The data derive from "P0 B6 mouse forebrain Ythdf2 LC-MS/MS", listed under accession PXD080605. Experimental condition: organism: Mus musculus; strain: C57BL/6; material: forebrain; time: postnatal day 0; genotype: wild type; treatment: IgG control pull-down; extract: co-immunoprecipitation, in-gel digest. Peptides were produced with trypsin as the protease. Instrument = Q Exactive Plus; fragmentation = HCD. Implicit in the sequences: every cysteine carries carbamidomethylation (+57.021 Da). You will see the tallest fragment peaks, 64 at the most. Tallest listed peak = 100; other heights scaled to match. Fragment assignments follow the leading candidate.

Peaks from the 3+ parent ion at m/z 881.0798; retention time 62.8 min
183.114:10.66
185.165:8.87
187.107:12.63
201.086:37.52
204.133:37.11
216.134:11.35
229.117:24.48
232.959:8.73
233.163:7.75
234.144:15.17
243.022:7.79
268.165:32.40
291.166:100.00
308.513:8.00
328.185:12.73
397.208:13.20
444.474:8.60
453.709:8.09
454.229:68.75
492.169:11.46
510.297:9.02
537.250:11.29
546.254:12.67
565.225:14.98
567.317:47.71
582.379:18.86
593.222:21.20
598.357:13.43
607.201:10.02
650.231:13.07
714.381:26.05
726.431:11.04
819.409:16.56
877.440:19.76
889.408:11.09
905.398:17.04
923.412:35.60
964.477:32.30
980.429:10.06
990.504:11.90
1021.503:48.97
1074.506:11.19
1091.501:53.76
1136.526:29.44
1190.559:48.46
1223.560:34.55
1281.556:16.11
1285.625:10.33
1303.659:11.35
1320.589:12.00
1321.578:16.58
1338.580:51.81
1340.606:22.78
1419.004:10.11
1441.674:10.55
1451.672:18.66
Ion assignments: none
Proposed sequence: none found
Observed mass: 2640.218 Da